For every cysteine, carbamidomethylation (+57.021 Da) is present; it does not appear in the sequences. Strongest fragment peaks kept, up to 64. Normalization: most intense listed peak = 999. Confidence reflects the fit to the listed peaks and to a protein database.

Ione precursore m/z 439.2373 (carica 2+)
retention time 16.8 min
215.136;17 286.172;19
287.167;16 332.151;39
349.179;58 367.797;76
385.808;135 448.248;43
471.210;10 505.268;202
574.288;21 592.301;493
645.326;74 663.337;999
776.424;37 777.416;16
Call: TLASGVSSR, 99%
Modifications: none; Calculated mass: 876.4665 Da; Precursor error: -7.3 ppm; Explained intensity: 89%; Precursor neutral mass: 876.460 Da; Specificity: one end was not made by the enzyme; Residues the ladder does not order: S7-R9
Annotated peaks:
663.337 y7
592.301 y6
505.268 y5
645.326 y7-H2O
349.179 y3
448.248 y4
332.151 y3-NH3
776.424 y8
574.288 y6-H2O
286.172 b3
215.136 b2

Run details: Sample species: Homo sapiens. FreeStyle 293-F lysates; anti-FLAG (or streptavidin) enrichment on AssayMap Bravo; reduction, alkylation, trypsin/Lys-C digest; nanoElute C18 80 min gradient on timsTOF Pro, DDA-PASEF and DIA-PASEF; Mascot search and Skyline quantification. Sample conditions: strain: FreeStyle 293-F; material: cells; treatment: vehicle (DMSO); time: 10 min. The digesting enzyme was trypsin.